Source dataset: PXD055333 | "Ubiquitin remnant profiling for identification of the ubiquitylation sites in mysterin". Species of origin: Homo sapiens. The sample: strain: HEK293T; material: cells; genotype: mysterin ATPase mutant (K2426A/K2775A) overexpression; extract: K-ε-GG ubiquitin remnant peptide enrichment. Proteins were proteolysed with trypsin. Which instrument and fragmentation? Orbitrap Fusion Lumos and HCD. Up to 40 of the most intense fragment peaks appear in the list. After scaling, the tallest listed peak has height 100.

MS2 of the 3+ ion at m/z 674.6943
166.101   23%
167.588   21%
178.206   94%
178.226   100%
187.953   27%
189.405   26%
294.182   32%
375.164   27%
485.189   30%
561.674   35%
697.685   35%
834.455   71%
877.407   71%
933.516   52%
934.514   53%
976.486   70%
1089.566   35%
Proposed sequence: K(gg)EYGGLDVLVNNAGIAFK
P(correct): 90%
PTMs: a diglycine remnant of ubiquitin on K1
Elemental formula: C91H144N24O28
Calculated mass: 2021.0582 Da
Error: +1.4 ppm
Matched intensity: 48%
Backbone bonds with an ion: 5 of 17
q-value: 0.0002
Protein: Carbonyl reductase [NADPH] 1 (CBR1, P16152)
Residues: 79-96
Measured neutral mass: 2021.061 Da
Peak assignments:
ion	m/z
y_2	294.182
y_8	834.455
y_9	933.516
b_7	877.407
b_8	976.486
b_9	1089.566
y_9 iso1	934.514